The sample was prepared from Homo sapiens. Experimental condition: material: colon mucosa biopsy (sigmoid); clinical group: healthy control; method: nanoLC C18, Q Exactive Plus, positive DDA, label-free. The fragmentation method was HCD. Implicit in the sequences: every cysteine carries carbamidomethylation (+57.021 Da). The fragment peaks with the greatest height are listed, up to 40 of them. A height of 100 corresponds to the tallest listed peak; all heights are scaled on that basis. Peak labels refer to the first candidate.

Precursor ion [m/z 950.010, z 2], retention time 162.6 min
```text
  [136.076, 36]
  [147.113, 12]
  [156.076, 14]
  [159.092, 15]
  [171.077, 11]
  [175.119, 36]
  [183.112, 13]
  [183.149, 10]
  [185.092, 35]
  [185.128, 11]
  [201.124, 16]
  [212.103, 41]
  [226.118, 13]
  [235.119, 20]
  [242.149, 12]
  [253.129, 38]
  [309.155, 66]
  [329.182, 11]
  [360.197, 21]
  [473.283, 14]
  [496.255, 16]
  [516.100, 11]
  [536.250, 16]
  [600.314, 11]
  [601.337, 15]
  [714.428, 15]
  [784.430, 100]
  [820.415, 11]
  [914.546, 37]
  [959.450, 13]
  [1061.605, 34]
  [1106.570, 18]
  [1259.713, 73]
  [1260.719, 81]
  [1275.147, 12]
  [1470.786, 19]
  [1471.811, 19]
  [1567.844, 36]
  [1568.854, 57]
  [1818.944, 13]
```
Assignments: 175.119 is y1; 360.197 is y3; 473.283 is y4; 601.337 is y5; 714.428 is y6; 914.546 is y8; 1061.605 is y9; 1259.713 is y11; 1470.786 is y13; 1567.844 is y14; 784.430 is y14++; 185.092 is b2-H2O; 183.112 is internal SL-H2O; 201.124 is internal SL; 212.103 is internal PN; 226.118 is internal QP; 242.149 is internal LQ; 309.155 is internal PPN; 1260.719 is y11 isotope; 1568.854 is y14 isotope
Leading candidate: TTQPPNPTFSLLQIGQR via the M+1 peak (confidence 0.90)
Mods: none
Formula: C84H136N24O26
Calculated mass: 1897.0058 Da
Cleavages seen: 10 of 16
Precursor neutral mass: 1898.005 Da (M+1 peak)